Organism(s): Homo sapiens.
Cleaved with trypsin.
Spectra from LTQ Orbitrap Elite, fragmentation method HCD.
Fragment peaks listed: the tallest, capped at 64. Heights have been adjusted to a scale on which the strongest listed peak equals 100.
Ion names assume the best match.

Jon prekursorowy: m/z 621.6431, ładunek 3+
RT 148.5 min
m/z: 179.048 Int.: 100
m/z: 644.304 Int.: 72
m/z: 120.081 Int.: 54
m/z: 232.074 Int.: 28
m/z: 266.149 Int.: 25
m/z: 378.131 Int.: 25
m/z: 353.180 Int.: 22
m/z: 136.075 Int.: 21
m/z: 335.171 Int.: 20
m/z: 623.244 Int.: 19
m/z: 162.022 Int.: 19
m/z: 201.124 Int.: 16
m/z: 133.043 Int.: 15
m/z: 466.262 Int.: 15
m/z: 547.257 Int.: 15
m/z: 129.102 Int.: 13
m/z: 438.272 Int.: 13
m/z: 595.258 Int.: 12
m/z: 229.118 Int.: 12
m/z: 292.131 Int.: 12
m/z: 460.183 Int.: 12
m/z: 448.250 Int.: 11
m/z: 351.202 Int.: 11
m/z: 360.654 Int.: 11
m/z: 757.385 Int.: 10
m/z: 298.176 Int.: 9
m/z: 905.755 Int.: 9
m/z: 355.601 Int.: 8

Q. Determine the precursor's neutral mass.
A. The calculation (m/z − 1.00728) × 3 returns 1861.907 Da.

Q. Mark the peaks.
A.
  133.043 immonium C(cam)
  136.075 immonium Y
  179.048 y1
  201.124 int VT
  229.118 int LD
  232.074 b2
  266.149 int PPA
  292.131 y2
  298.176 int PVT
  353.180 int PPAS
  460.183 b4
  466.262 int PPASL
  547.257 y5
  623.244 b5
  644.304 y6
  757.385 y7

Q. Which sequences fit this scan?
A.
1. AC[Carbamidomethyl]LDYPVTSVLPPASLC[Carbamidomethyl] (prob. 90%)

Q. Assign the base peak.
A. At m/z 179.048 the ion is y1, which denotes the last residue (C), charge 1+.